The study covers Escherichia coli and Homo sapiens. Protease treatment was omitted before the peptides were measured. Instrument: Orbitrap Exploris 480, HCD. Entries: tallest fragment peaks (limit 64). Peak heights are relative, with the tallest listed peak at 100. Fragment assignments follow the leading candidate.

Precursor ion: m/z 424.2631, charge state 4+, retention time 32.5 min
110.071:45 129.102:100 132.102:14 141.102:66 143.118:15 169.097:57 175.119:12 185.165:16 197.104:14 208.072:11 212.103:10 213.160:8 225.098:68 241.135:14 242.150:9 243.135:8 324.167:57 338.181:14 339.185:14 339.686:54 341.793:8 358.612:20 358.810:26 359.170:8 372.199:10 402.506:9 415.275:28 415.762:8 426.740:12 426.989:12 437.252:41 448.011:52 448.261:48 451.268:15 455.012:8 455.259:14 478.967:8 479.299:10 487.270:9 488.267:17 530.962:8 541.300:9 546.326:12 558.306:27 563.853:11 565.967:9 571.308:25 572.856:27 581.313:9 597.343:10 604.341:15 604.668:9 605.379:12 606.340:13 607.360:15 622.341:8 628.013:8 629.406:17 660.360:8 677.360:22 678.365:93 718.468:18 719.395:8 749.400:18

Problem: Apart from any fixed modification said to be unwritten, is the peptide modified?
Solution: No, nothing to report.

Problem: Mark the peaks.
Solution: y1 at 132.10, y5 at 546.33, y11^2+ at 572.86, y12^2+ at 629.41, y15^4+ at 402.51, b2 at 225.10, b3 at 324.17, b4 at 437.25, b6 at 607.36, b14^3+ at 478.97, y2-18 at 242.15, y2-17 at 243.14, y9-17^2+ at 479.30, y11-18^2+ at 563.85, b8-18^2+ at 415.76, a2 at 197.10, imm(H) at 110.07

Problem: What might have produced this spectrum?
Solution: SHVIIGLKTAKGTKQL (prob. 99%)